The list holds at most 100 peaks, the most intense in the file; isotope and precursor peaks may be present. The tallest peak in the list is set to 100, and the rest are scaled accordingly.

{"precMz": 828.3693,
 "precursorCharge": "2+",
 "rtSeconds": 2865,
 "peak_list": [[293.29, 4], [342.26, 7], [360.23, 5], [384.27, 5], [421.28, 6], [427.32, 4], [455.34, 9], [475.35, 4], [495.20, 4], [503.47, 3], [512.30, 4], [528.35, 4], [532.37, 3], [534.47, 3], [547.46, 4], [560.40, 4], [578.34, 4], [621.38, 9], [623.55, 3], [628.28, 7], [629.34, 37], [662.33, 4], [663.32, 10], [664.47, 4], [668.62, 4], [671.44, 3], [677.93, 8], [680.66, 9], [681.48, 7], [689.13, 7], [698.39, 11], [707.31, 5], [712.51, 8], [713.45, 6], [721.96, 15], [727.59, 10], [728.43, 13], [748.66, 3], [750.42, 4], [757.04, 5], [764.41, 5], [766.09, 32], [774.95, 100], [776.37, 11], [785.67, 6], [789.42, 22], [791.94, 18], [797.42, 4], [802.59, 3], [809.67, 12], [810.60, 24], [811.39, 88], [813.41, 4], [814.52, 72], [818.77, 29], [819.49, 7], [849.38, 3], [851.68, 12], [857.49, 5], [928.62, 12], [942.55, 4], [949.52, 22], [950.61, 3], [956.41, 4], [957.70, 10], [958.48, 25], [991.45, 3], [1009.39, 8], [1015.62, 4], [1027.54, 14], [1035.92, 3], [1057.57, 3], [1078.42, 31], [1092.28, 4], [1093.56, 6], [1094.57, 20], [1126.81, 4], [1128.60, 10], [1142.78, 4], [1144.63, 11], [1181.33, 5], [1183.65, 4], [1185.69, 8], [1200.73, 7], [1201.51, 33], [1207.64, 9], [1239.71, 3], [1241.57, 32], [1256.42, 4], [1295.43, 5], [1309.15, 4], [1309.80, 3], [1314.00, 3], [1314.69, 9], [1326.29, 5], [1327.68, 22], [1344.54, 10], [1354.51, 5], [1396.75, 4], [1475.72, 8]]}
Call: TTVLYEC[+57.0215]C[+57.0215]PGYMR[+6.0201] (prob. 99%)
Precursor mass error: -0.5 ppm | Share of listed intensity explained: 21% | Cleavages seen: 11 of 12 | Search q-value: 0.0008 | Precursor neutral mass: 1654.724 Da | Order not fixed by the main ion series: none
Peak labels:
475.35 y3
532.37 y4
560.40 b5-H2O
578.34 b5
621.38 y9^2
629.34 y5
677.93 y10^2
727.59 y11^2
789.42 y6
819.49 p-H2O^2
849.38 b7-H2O
949.52 y7
950.61 y7 isotope
1009.39 b8-H2O
1027.54 b8
1078.42 y8
1241.57 y9
1344.54 b11
1475.72 b12

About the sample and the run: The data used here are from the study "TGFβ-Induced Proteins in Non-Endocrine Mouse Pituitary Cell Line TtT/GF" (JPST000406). Biological source: Mus musculus. Sample details: strain: TtT/GF; material: cultured cells; silac mix: vehicle (light) and TGFβ (heavy); fraction: fraction 10. Cleavage enzyme: trypsin. MS/MS acquired on LTQ Orbitrap. Fragment m/z values are accurate only to about 0.5.